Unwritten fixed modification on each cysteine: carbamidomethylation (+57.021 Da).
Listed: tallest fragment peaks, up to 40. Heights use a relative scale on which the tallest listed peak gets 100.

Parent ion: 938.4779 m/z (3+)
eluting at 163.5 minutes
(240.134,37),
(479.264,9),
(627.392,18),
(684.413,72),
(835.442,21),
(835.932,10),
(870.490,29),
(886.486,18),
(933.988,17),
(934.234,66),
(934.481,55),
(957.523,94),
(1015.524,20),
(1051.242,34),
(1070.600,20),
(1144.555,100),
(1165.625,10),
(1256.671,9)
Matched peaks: 1144.555 -> b10; 957.523 -> y8; 684.413 -> y6; 870.490 -> y7; 835.442 -> y15^2+; 1070.600 -> y9; 1015.524 -> b9; 627.392 -> y5; 886.486 -> b8; 1256.671 -> y11; 479.264 -> y8^2+
Call: SPADRFIVEEPSTQDAISWGPINRK
Posterior probability: 0.90
Alternatives: -
Modified residues: none | Error: -0.9 ppm | Share of listed intensity explained: 64% | Bonds covered: 9 of 24 | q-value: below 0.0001 | Taxon: Pseudomonas putida

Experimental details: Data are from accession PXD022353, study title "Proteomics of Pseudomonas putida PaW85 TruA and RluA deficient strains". Origin (species): Pseudomonas putida KT2440. The sample: strain: PaW85 (KT2440 isogenic); material: whole cells; genotype: wild type; medium: M9 glucose + casamino acids; time: mid-log phase. The proteins were cleaved with trypsin. Mass spectrometer: LTQ Orbitrap XL.